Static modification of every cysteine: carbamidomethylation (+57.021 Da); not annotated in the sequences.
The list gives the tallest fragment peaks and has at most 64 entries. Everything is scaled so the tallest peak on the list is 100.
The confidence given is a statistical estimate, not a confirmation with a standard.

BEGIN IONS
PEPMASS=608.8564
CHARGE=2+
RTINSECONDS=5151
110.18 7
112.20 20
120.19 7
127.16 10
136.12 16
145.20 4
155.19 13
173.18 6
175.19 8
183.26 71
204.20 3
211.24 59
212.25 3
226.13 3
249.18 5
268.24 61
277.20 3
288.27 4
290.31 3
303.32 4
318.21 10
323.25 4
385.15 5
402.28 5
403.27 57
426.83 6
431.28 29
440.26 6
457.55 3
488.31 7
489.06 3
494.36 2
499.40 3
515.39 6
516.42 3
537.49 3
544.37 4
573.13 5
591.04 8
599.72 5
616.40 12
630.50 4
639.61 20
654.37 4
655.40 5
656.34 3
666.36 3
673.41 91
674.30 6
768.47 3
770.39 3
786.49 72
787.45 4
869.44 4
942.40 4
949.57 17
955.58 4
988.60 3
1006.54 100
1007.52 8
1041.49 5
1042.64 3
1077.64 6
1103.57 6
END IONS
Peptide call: [Delta:H(2)C(2)]-IAGYLGTLNLR
Confidence: 0.85
Mods: an acetaldehyde adduct on the N-terminus; Calculated monoisotopic mass: 1215.6976 Da; Share of listed intensity explained: 77%; Backbone bonds with an ion: 10 of 10; From protein: Uncharacterized protein (SPN3US_0022, G5DEB5); Protein's organism: Salmonella phage; Observed mass: 1215.698 Da; Residues the ladder does not order: none
Labelled peaks:
1006.54 → y9
673.41 → y6
786.49 → y7
183.26 → a2
268.24 → b3
211.24 → b2
403.27 → a4
431.28 → b4
112.20 → a1
949.57 → y8
136.12 → imm. Y
616.40 → y5
1007.52 → y9 M+1
175.19 → y1
515.39 → y4
674.30 → y6 M+1
1077.64 → y10
402.28 → y3
655.40 → y6-H2O
787.45 → y7 M+1
288.27 → y2
544.37 → b5
768.47 → y7-H2O
988.60 → y9-H2O
1042.64 → b10

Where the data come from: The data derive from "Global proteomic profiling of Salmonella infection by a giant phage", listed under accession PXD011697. Taxon: Salmonella phage SPN3US. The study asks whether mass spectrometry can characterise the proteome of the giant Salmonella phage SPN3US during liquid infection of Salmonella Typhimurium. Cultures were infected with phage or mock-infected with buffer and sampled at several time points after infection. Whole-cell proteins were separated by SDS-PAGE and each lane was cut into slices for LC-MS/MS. Sample conditions: material: cells; medium: M9CA medium with glucose. The digest was prepared with trypsin. Recorded on Orbitrap Fusion Lumos. Low-resolution MS/MS; allow 0.5 m/z on fragment masses.